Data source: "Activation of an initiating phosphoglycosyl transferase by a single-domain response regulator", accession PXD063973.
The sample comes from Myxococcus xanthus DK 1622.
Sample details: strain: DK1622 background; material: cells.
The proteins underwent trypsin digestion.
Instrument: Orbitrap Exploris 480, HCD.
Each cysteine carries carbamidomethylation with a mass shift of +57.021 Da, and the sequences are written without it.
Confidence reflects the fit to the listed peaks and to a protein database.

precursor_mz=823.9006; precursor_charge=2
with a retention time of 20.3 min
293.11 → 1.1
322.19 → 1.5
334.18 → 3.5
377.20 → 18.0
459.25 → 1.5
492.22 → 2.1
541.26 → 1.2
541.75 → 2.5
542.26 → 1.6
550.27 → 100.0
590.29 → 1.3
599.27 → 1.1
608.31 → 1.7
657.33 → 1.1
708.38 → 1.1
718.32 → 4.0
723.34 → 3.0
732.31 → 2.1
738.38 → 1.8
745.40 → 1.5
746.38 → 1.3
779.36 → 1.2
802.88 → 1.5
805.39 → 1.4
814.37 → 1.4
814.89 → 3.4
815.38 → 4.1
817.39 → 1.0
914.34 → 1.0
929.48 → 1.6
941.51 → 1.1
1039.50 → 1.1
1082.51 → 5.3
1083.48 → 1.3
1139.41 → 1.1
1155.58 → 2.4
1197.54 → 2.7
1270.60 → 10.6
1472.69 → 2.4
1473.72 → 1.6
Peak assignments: 377.20 = y3; 492.22 = y4; 718.32 = y6; 550.27 = y9(2+); 334.18 = b3; 929.48 = b8; 1155.58 = b10; 1270.60 = b11; 1472.69 = b13; 1082.51 = y9-17; 541.26 = y9-18(2+); 541.75 = y9-17(2+); 1197.54 = y10-17; 599.27 = y10-17(2+); 814.89 = parent-18(2+); 815.38 = parent-17(2+); 723.34 = int. PQRPED
Candidate: SFVVDPQRPEDMAR
Est. probability: 0.90
Chemical formula: C70H111N21O23S; Calculated mass: 1645.7882 Da; Mass error: -1.0 ppm; Intensity explained: 84%; Backbone bonds with an ion: 6 of 13; Precursor neutral mass: 1645.787 Da